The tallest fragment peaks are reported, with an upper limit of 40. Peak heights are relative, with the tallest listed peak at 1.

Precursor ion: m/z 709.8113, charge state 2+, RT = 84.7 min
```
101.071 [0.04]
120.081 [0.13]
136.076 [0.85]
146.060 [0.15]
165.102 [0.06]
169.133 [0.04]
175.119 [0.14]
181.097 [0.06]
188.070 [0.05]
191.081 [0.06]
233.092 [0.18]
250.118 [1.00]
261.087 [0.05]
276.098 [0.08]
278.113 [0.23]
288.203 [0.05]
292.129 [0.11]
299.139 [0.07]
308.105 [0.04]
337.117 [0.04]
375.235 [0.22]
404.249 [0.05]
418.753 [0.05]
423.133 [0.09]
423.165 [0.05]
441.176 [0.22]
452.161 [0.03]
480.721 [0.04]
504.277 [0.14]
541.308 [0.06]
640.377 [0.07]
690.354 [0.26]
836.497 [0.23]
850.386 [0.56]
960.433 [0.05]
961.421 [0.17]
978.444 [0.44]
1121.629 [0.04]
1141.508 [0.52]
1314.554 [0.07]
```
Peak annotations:
101.071  immonium Q
136.076  immonium Y
175.119  y1
250.118  a2
261.087  b2-NH3
278.113  b2
288.203  y2
292.129  int(YQ)
375.235  y3
423.165  b3-H2O
441.176  b3
452.161  int(YQC[Carbamidomethyl])
480.721  y7-H2O++
504.277  y4
690.354  y5
850.386  y6
960.433  y7-H2O
961.421  y7-NH3
978.444  y7
1141.508  y8
Best match: NYYQC[Carbamidomethyl]WESLR (confident, 99%)
Modifications: carbamidomethylation on C5
Chemical formula: C63H87N17O19S
Calculated mass: 1417.6085 Da
Error: -0.3 ppm
Explained intensity: 76%
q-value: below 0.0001
Source protein: Homogentisate 1,2-dioxygenase (hgd, A0A8C4HIJ2)
Protein positions: 434-443

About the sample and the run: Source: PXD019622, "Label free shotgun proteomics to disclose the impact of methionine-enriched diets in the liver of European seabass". The sample under study is from Dicentrarchus labrax. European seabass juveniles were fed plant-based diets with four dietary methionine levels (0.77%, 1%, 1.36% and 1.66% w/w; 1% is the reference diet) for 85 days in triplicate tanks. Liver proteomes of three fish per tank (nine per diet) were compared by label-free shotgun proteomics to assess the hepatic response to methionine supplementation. The sample: material: liver; time: 85 days of feeding. Protease for the digest: trypsin. Spectra were acquired on Q Exactive.